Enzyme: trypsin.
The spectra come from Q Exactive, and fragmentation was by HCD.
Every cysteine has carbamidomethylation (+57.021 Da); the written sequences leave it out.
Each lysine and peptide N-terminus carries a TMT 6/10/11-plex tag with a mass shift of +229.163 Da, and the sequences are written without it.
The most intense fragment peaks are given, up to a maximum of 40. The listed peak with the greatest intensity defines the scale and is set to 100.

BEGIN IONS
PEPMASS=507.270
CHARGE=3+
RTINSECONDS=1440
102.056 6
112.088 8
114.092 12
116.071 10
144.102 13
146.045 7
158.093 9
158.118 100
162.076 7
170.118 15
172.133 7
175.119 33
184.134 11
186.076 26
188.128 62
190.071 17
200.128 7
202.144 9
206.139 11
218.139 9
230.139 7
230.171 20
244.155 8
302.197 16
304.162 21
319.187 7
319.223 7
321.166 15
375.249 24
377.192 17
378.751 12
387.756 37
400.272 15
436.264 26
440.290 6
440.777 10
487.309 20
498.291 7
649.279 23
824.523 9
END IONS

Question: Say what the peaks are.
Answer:
mz,ion
175.119,y1 +R
304.162,y2 +E
649.279,y5 +SEE
487.309,b3 +ISG
378.751,b5^2 +IR
436.264,b6^2 +D
158.093,y1-NH3
102.056,immonium E
112.088,immonium R-NH3
230.171,whole tag

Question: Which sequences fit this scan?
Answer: ISGIRDSEEER
Reliability: high

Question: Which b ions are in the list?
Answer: b3, b5 and b6.

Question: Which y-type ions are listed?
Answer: y1, y2 and y5.

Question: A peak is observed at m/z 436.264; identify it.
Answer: Assignment for m/z 436.264: b6^2, i.e. the first 6 residues (ISGIRD), charge 2+.

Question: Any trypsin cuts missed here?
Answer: Missed cleavages: 1; C-terminal to R5.